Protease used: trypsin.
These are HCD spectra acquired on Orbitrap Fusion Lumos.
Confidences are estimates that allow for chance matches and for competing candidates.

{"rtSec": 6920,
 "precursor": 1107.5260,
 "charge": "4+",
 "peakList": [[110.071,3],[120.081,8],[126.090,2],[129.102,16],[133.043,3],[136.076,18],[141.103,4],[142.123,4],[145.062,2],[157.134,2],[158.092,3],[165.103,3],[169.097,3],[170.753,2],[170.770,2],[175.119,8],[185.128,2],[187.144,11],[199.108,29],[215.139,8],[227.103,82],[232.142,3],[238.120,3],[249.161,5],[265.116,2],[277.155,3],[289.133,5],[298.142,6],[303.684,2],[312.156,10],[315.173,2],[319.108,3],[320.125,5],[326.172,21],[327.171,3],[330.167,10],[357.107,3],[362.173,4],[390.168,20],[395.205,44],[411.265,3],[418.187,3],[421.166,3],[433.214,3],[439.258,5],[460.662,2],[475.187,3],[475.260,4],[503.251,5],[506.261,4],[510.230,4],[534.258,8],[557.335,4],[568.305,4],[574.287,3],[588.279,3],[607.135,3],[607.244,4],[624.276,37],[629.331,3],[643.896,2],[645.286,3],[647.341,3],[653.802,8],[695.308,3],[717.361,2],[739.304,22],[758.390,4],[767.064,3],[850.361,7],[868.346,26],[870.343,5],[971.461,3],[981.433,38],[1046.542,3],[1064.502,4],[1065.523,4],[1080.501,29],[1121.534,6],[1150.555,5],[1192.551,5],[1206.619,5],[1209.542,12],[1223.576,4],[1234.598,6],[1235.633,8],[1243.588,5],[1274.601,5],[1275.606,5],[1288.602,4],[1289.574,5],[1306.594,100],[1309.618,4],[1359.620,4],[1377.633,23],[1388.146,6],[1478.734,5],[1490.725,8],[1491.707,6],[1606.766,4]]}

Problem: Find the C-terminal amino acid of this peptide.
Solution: Arginine, i.e. R.

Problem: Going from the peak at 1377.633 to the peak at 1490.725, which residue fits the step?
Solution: The residue matching the gap of 113.092 is leucine or isoleucine (L/I), residue mass 113.084.

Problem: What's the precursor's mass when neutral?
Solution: Computed: 4426.075 Da. Method: (m/z − 1.00728) × 4.

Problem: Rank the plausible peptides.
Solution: ITDFGLC(+57.02)KEGIKDGATM(+15.99)KTFC(+57.02)GTPEYLAPEVLEDNDYGR
Match probability: 0.99

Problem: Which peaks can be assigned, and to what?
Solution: 120.081 = Imm-F | 133.043 = Imm-C(cam) | 136.076 = Imm-Y | 141.103 = internal-AP-CO | 157.134 = internal-LA-CO | 158.092 = y1-NH3 | 169.097 = internal-AP | 175.119 = y1 | 185.128 = internal-LA | 187.144 = a2 | 199.108 = internal-TP | 215.139 = b2 | 227.103 = internal-PE | 232.142 = y2 | 249.161 = internal-YL-CO | 277.155 = internal-YL | 289.133 = internal-C(+57.02)K | 298.142 = internal-APE | 312.156 = b3-H2O | 319.108 = internal-C(+57.02)GT | 320.125 = internal-DFG | 326.172 = internal-PEV | 330.167 = b3 | 390.168 = internal-PEY | 395.205 = y3 | 439.258 = internal-PEVL | 503.251 = internal-PEYL | 506.261 = a5 | 510.230 = y4 | 534.258 = b5 | 574.287 = internal-PEYLA | 607.244 = y5-NH3 | 624.276 = y5 | 629.331 = b6-H2O | 645.286 = y11-NH3²⁺ | 647.341 = b6 | 653.802 = y11²⁺ | 739.304 = y6 | 868.346 = y7 | 981.433 = y8 | 1064.502 = b9 | 1080.501 = y9 | 1121.534 = b10 | 1209.542 = y10 | 1274.601 = b23²⁺ | 1289.574 = y11-NH3 | 1306.594 = y11 | 1359.620 = y12-H2O | 1377.633 = y12 | 1490.725 = y13

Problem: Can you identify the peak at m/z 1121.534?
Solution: The m/z 1121.534 peak is b10, meaning the first 10 residues (ITDFGLCKEG), charge 1+.

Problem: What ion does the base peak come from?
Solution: At m/z 1306.594 the ion is y11, which denotes the last 11 residues (PEVLEDNDYGR), charge 1+.

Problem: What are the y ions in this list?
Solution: y1, y2, y3, y4, y5, y6, y7, y8, y9, y10, y11, y12 and y13.